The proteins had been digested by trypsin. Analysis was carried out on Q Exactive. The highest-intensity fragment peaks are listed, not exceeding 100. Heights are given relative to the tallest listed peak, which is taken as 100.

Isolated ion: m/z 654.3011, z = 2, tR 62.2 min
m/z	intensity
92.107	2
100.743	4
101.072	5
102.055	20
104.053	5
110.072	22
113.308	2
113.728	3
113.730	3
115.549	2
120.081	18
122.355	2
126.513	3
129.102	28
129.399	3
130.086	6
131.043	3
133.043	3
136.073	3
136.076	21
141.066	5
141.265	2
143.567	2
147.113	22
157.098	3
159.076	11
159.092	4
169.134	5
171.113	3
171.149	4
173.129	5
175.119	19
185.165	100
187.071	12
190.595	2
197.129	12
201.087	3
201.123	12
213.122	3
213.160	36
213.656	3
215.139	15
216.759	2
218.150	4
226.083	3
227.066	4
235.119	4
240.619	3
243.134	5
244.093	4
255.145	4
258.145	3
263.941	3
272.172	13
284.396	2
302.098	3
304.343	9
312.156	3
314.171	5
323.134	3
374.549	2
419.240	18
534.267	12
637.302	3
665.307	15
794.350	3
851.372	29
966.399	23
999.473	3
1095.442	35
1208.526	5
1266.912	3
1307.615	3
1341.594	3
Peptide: VLEDGEMDFPR
Est. probability: 99%
Mods: none
Formula: C56H86N14O20S
Theoretical neutral mass: 1306.5864 Da
Error: +1.0 ppm
Explained intensity: 59%
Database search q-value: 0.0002
Interpreted peaks:
- 175.119: y1
- 272.172: y2
- 419.240: y3
- 534.267: y4
- 665.307: y5
- 794.350: y6
- 851.372: y7
- 966.399: y8
- 1095.442: y9
- 1208.526: y10
- 213.160: b2
- 255.145: y2-NH3
- 185.165: a2
- 159.076: internal-GE-CO
- 187.071: internal-GE
- 215.139: internal-LE-CO
- 243.134: internal-LE
- 302.098: internal-EDG
- 102.055: imm E
- 104.053: imm M
- 120.081: imm F